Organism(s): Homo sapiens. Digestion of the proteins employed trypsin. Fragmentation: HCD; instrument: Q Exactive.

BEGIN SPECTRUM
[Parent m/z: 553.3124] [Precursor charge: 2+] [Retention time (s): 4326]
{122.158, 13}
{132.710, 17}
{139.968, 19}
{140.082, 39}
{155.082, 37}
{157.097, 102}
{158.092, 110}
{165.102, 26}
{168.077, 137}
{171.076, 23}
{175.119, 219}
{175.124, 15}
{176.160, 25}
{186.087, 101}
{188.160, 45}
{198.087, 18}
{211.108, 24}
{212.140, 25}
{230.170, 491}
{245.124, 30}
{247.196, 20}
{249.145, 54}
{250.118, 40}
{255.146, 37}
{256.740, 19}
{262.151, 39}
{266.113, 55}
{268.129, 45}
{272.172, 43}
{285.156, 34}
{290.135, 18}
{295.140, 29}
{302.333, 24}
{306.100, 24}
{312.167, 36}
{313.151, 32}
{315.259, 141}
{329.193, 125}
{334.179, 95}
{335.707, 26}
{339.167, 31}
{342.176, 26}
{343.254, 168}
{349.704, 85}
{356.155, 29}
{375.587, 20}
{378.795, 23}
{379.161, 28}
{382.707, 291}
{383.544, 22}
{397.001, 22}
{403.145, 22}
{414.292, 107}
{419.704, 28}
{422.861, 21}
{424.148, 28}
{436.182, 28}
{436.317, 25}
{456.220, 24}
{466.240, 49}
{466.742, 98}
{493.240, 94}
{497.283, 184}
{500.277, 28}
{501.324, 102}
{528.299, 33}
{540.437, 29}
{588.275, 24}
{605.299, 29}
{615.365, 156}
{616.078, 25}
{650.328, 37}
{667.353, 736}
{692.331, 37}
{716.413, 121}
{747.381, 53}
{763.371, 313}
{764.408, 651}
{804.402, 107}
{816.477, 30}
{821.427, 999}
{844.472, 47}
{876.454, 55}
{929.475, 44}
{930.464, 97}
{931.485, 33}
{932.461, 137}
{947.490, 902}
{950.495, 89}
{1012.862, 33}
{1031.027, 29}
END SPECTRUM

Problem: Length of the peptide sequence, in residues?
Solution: Residue count: 8.

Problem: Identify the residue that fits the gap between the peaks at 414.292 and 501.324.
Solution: Difference 87.032, in line with serine (S) (residue mass 87.032).

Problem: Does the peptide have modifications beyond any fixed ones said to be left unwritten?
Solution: Yes, the peptide is modified: a TMT 6/10/11-plex tag on the N-terminus.

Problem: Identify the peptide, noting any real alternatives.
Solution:
* [TMT6plex]-IASNTQSR (0.99)

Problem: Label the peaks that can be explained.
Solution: {"158.092": "y1-NH3", "175.119": "y1", "230.170": "cleaved tag", "245.124": "y2-NH3", "262.151": "y2", "315.259": "a1", "343.254": "b1", "414.292": "b2", "501.324": "b3", "588.275": "y5-NH3", "605.299": "y5", "615.365": "b4", "692.331": "y6", "716.413": "b5", "763.371": "y7", "816.477": "a6", "844.472": "b6"}

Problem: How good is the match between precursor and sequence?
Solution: m/z calculated: 553.3118. Resulting error: +1.1 ppm.

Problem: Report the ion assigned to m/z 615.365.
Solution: The peak at m/z 615.365 belongs to b4, i.e. the first 4 residues (IASN), charge 1+.

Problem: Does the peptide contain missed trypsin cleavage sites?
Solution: No, none.

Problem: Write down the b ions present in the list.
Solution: b1, b2, b3, b4, b5 and b6.